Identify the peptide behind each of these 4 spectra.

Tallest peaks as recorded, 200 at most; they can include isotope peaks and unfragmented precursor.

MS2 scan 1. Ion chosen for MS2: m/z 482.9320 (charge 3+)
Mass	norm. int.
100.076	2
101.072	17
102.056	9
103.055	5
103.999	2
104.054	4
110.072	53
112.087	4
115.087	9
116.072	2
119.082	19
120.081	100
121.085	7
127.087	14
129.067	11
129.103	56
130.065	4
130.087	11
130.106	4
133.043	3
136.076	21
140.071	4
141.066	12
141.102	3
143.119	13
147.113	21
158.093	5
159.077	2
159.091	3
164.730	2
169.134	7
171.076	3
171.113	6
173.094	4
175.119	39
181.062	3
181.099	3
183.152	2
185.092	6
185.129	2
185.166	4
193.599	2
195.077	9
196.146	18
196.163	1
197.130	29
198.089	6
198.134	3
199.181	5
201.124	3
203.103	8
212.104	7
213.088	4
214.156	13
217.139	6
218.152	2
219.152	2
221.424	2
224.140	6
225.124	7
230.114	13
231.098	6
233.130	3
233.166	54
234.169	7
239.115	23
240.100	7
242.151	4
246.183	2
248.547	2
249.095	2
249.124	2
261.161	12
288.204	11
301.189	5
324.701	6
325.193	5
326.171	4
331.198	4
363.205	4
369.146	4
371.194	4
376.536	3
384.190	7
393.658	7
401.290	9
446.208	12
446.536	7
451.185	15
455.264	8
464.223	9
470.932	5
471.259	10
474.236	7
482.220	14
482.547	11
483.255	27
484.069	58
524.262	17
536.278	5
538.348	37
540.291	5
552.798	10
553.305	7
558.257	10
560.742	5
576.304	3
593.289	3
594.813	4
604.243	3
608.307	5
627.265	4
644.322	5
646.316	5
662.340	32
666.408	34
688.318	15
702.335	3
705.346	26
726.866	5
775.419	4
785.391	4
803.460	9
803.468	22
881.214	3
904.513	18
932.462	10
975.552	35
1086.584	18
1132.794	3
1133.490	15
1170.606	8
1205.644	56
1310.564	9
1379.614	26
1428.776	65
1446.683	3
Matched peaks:
1205.644	y10
110.072	imm H
175.119	y1
538.348	y4
975.552	y8
666.408	y5
904.513	y7
1086.584	y9-H2O
101.072	a1
214.156	a2
261.161	y4-NH3++
288.204	y2
552.798	y9++
102.056	imm E
803.460	y6
401.290	y3
225.124	b2-NH3
224.140	b2-H2O
158.093	y1-NH3
644.322	b6
594.813	y10-NH3++
242.151	b2
326.171	b3-NH3
112.087	imm R-NH3
Peptide candidates:
* QLTEATHQHLLR - 99%
PTMs: none | Backbone bonds with an ion: 10 of 11 | Protein's organism: Enterobacter cloacae | Residues whose order the peaks leave open: Q1-L2

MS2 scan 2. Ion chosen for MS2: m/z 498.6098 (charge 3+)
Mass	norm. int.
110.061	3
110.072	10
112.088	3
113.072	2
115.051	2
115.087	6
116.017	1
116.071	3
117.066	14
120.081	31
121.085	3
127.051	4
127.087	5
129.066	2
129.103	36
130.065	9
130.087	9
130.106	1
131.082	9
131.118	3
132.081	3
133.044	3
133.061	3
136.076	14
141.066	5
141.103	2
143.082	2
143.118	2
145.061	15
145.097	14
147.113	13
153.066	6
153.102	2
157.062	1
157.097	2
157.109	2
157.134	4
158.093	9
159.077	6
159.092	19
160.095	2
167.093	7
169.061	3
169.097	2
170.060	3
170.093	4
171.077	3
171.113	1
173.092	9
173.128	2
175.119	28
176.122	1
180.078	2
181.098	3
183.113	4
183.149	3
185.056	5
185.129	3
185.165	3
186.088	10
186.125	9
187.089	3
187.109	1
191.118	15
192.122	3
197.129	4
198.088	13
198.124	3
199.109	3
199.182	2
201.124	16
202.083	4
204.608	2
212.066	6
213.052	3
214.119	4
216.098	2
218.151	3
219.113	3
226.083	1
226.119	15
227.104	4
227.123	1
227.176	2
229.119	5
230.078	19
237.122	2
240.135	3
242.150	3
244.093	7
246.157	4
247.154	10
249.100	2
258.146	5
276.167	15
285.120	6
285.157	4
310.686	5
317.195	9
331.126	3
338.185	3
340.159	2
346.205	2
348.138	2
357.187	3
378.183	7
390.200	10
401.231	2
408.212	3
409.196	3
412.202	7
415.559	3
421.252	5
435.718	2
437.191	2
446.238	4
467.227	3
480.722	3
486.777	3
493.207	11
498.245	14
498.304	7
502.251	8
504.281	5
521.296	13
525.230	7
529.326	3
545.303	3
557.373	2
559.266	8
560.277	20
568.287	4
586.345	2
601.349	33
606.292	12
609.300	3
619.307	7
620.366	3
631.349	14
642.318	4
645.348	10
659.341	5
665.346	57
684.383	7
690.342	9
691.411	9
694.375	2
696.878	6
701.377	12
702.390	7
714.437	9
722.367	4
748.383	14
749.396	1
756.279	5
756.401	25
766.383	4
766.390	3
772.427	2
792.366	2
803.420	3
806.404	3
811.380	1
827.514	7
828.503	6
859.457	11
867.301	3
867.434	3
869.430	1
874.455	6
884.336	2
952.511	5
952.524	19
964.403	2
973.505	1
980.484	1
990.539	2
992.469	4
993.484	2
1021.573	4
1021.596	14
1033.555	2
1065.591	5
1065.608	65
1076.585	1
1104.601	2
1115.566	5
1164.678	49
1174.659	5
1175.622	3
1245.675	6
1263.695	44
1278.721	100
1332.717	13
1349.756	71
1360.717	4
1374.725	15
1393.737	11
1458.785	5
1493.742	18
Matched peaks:
175.119	y1
276.167	y2
521.296	b4
390.200	b3-H2O
110.072	imm H
158.093	y1-NH3
690.342	y6
619.307	y5
504.281	y4
310.686	b5++
486.777	b9-H2O++
112.088	imm R-NH3
620.366	b5
408.212	b3
346.205	b6++
204.608	b3++
157.109	y1-H2O
176.122	y1 M+1
Peptide candidates:
* RHNIVAIADIDTR - 90%
PTMs: none | Backbone bonds with an ion: 9 of 12 | Residues whose order the peaks leave open: R1-N3, I10-D11

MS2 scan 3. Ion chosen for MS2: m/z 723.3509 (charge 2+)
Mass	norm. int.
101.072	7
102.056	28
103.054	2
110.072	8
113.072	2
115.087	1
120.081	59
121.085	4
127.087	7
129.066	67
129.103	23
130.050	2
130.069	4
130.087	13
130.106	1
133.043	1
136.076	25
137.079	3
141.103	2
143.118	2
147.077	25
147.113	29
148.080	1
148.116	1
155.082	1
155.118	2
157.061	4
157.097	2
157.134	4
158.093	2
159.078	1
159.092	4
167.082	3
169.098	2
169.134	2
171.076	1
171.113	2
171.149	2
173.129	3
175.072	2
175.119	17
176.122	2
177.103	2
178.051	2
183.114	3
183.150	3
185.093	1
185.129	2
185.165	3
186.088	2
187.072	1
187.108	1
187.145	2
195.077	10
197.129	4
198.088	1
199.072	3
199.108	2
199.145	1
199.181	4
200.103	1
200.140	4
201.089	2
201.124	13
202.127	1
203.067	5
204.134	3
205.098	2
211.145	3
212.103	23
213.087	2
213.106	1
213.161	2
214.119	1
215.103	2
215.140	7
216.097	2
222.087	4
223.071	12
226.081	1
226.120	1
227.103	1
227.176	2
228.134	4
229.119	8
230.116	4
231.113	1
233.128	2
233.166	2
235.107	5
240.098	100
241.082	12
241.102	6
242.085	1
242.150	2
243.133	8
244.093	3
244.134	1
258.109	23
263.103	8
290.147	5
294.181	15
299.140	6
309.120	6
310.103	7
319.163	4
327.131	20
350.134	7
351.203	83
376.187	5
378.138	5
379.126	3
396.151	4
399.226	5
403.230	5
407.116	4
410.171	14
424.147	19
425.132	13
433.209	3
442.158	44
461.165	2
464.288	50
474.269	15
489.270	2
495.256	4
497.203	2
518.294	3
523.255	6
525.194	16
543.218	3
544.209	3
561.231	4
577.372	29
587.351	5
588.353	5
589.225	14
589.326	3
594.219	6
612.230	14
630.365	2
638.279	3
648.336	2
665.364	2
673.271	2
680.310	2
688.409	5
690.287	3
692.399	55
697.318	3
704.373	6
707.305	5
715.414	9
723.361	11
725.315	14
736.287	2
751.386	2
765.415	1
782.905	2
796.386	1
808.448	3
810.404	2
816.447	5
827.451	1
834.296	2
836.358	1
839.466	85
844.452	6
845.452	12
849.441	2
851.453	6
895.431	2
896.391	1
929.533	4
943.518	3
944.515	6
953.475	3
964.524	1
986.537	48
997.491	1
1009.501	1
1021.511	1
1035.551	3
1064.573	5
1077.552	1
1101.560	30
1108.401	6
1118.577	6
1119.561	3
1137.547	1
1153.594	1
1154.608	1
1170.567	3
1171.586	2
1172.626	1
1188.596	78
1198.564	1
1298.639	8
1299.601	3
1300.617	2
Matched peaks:
240.098	b2-H2O
839.466	y7
351.203	y3
1188.596	y10
120.081	imm F
692.399	y6
464.288	y4
986.537	y8
442.158	b4-H2O
1101.560	y9
147.113	y1
577.372	y5
102.056	a1
129.103	y1-H2O
258.109	b2
327.131	b3-H2O
294.181	y2
589.225	b5-H2O
410.171	DFF internal
201.124	DI-CO internal
130.087	y1-NH3
241.082	b2-NH3
1298.639	y11-H2O
229.119	DI internal
263.103	DF internal
101.072	imm Q
350.134	SDF internal
241.102	b2-H2O M+1
523.255	FFDI internal
376.187	FDI internal
203.067	SD internal
235.107	DF-CO internal
399.226	DIIG internal
121.085	imm F M+1
199.181	II-CO internal
230.116	a2
1299.601	b11
177.103	GF-CO internal
489.270	FDII internal
175.072	SD-CO internal
227.176	II internal
171.113	IG internal
497.203	SDFF internal
205.098	GF internal
216.097	QS internal
143.118	IG-CO internal
148.116	y1 M+1
202.127	DI-CO internal M+1
198.088	QS-H2O internal
242.085	b2-NH3 M+1
Peptide candidates:
* EQSDFFDIIGFK - 99%
PTMs: none | Backbone bonds with an ion: 10 of 11 | Residues whose order the peaks leave open: E1-Q2

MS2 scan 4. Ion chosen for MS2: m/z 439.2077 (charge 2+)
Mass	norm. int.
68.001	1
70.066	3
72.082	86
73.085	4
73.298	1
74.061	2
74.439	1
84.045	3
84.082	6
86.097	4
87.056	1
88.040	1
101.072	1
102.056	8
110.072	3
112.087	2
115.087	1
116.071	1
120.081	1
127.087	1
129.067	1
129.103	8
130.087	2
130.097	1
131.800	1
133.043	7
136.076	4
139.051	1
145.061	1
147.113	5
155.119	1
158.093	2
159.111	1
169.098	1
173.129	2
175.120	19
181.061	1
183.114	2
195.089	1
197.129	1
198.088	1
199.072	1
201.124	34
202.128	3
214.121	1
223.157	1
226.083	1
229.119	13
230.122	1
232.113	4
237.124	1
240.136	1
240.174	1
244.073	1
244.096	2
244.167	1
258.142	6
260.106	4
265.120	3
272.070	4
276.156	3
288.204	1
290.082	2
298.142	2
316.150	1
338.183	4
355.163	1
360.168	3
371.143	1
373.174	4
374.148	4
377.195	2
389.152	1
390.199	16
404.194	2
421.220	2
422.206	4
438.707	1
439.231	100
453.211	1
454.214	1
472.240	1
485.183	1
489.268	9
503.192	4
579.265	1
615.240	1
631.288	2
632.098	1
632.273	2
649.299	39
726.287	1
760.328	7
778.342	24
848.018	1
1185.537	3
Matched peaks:
72.082	imm V
649.299	y5
201.124	a2
778.342	y6
390.199	y3
229.119	b2
489.268	y4
102.056	imm E
129.103	y1-H2O
760.328	y6-H2O
133.043	imm C(cam)
258.142	y2-H2O
84.082	imm K-NH3
147.113	y1
373.174	y3-NH3
374.148	C[Carbamidomethyl]VN internal
503.192	EC[Carbamidomethyl]VN internal
73.085	imm V M+1
260.106	C[Carbamidomethyl]V internal
232.113	C[Carbamidomethyl]V-CO internal
272.070	EC[Carbamidomethyl]-H2O internal
276.156	y2
84.045	imm E-H2O
202.128	a2 M+1
632.273	y5-NH3
130.087	y1-NH3
290.082	EC[Carbamidomethyl] internal
631.288	y5-H2O
87.056	imm N
371.143	b3-H2O
389.152	b3
230.122	b2 M+1
214.121	VN internal
472.240	y4-NH3
316.150	y5-H2O++
Peptide candidates:
* VEC[Carbamidomethyl]VNEK - 99%
PTMs: carbamidomethylation on C3 | Backbone bonds with an ion: 6 of 6 | Residues whose order the peaks leave open: none

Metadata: The specimen is from Enterobacter cloacae. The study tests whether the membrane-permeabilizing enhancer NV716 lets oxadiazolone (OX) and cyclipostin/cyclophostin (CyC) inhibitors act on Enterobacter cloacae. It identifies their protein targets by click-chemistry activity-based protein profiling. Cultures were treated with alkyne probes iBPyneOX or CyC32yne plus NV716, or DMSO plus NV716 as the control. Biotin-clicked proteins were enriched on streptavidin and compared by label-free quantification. The protein sample was treated with trypsin for digestion. Mass spectrometer: Q Exactive Plus. Peaks come from MaxQuant's processed lists, in which most multiply charged fragments are given as 1+.